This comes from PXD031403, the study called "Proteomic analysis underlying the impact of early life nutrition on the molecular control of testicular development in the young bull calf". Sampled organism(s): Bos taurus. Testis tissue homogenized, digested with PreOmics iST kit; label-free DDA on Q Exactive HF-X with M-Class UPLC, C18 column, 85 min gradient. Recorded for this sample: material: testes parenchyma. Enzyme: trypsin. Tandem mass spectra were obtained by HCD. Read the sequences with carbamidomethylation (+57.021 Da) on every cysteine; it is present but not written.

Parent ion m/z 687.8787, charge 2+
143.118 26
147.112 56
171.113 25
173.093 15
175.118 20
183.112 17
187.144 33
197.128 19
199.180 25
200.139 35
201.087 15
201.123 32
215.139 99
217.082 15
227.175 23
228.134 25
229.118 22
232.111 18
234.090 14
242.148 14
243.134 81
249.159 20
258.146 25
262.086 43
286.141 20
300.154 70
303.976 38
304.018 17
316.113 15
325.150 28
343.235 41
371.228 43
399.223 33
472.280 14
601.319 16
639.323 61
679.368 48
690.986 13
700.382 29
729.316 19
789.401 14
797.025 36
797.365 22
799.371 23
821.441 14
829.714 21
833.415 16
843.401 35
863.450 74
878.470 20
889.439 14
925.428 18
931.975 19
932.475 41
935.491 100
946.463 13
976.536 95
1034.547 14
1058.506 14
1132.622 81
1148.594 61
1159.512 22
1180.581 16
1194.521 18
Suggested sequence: LEGVLYVEEPVK (very strong)
Mass error: -1.0 ppm
Bond coverage: 9 of 11
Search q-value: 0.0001
From protein: SYNC protein (SYNC, A8E4L9)
Organism: Bos taurus
Fragment assignments: 147.11 (y1), 215.14 (a2), 243.13 (b2), 286.14 (internal-EGV), 300.15 (b3), 343.24 (y3), 371.23 (a4), 399.22 (b4), 472.28 (y4), 601.32 (y5), 679.37 (precursor-NH3++), 700.38 (y6), 863.45 (y7), 976.54 (y8), 1132.62 (y10)